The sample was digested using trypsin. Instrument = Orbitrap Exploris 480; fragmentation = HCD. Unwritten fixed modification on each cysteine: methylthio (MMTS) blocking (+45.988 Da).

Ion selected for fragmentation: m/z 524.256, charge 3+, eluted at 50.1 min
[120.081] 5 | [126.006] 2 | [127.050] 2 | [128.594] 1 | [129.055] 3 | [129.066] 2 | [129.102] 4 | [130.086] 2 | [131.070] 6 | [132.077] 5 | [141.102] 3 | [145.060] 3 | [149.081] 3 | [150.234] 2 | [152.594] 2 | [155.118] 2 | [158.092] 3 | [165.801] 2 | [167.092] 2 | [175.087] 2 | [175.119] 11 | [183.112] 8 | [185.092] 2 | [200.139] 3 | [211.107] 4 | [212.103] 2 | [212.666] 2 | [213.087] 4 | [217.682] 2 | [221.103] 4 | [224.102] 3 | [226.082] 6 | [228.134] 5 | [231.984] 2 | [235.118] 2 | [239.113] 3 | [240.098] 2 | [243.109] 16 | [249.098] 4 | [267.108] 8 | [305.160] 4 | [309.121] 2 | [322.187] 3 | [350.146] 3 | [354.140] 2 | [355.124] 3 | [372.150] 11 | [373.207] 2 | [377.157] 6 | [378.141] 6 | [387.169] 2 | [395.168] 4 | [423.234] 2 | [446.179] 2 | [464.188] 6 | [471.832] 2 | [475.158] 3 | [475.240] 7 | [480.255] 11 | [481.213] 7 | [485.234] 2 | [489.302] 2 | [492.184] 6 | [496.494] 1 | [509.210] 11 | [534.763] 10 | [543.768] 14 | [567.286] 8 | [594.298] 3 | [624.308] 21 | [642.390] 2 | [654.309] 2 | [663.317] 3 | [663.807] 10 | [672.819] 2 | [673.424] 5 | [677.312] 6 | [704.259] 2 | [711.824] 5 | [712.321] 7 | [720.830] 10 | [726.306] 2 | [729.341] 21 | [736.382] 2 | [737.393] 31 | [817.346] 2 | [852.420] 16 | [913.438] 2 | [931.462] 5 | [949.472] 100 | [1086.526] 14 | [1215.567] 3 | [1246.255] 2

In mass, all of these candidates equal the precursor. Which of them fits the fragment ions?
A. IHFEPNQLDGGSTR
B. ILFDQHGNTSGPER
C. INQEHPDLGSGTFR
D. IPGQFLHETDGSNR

Option C: INQEHPDLGSGTFR.

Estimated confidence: 0.99
Fragment matches:
175.119  y1
322.187  y2
423.234  y3
480.255  y4
567.286  y5
624.308  y6
737.393  y7
852.420  y8
949.472  y9
475.240  y9^2
1086.526  y10
543.768  y10^2
1215.567  y11
729.341  y13^2
228.134  b2
485.234  b4
158.092  y1-NH3
305.160  y2-NH3
931.462  y9-H2O
534.763  y10-H2O^2
663.317  y12-H2O^2
663.807  y12-NH3^2
720.830  y13-NH3^2
211.107  b2-NH3
817.346  b7-NH3
200.139  a2
127.050  int. GS-H2O
145.060  int. GS
185.092  int. PD-CO
213.087  int. PD
235.118  int. HP
239.113  int. EH-CO
243.109  int. NQ
249.098  int. EH-H2O
267.108  int. EH
350.146  int. HPD
354.140  int. NQE-H2O
372.150  int. NQE
377.157  int. QEH-H2O
395.168  int. QEH
509.210  int. NQEH
120.081  immonium F